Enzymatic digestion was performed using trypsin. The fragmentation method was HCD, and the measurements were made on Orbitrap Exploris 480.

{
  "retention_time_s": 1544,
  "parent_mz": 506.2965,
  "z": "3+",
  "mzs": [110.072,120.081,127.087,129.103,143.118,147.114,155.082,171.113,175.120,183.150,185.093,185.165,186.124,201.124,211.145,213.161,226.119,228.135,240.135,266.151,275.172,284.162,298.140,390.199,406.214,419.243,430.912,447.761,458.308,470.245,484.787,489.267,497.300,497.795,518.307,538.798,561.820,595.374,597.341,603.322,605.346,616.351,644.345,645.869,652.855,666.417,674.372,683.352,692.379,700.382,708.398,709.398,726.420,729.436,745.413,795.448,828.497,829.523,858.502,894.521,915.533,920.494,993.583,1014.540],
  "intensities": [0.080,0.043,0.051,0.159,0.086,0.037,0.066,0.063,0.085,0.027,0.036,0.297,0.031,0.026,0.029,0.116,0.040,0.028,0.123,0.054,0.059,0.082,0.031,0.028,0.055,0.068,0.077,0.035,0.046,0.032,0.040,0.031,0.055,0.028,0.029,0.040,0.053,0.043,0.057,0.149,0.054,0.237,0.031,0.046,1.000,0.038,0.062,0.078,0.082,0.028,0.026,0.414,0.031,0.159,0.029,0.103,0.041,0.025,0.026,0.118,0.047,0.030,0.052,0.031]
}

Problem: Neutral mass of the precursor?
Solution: Applying (m/z − 1.00728) × 3 yields 1515.868 Da.

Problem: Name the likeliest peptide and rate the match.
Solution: VLVEREVSSVMIR
Estimated probability: 90%

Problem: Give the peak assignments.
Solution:
652.86: y11^2
709.40: y12^2
185.17: a2
603.32: y10^2
213.16: b2
175.12: y1
692.38: y6
419.24: y3
674.37: y6-H2O
605.35: y5
538.80: y9^2
447.76: b8-H2O^2
644.35: y11-NH3^2
726.42: b6
920.49: y8
Probably mixed in: VAGPAEVVEAHALVR [z=3] - b2 171.11, b3 228.14, y4 458.31, y5 595.37, y7 795.45, y8 894.52, y9 993.58